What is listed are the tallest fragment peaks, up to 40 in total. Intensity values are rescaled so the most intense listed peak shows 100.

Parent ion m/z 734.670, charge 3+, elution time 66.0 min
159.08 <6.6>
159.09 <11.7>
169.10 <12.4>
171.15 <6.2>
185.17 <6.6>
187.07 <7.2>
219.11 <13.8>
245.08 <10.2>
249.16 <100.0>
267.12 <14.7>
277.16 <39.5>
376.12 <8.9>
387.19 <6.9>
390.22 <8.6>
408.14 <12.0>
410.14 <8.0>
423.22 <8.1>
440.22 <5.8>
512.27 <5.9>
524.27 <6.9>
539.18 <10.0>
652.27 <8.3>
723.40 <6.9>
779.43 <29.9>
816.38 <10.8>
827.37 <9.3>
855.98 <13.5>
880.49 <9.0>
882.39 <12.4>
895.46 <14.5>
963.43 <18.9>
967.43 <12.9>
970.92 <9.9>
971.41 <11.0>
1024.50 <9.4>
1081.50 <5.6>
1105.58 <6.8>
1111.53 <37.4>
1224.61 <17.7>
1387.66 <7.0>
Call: YLYMDEYLSEGDKATFEK [firm, 99%]
Modified residues: none | Bonds covered: 10 of 17 | From protein: High molecular weight rhoptry protein 2 (RhopH2, C0H571) | Location: 52-69 | Protein's organism: Plasmodium falciparum | Observed mass: 2200.988 Da
Marked peaks: y3 (423.22), y4 (524.27), y6 (723.40), y8 (895.46), y9 (1024.50), y10 (1111.53), y11 (1224.61), y14 2+ (816.38), y16 2+ (963.43), b2 (277.16), b3 (440.22), a2 (249.16), int. EG-CO (159.08), int. EG (187.07), int. DE (245.08), int. MDE (376.12), int. LSEG (387.19), int. DEY (408.14), int. YMD (410.14), int. YMDE (539.18)

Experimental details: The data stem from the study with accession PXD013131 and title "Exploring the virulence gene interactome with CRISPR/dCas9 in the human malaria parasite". Organism of origin: Plasmodium falciparum 3D7. The study identifies proteins associated with var virulence gene regulatory elements in Plasmodium falciparum by targeting a tagged, catalytically inactive Cas9 to var promoters or introns, cross-linking, and immunoprecipitating chromatin for label-free proteomics. A non-targeted dCas9 strain served as background control, with replicate immunoprecipitations per strain. Sample conditions: strain: 3D7. The protease used was trypsin. The peptide ions were fragmented by HCD; the mass spectrometer was Q Exactive HF-X.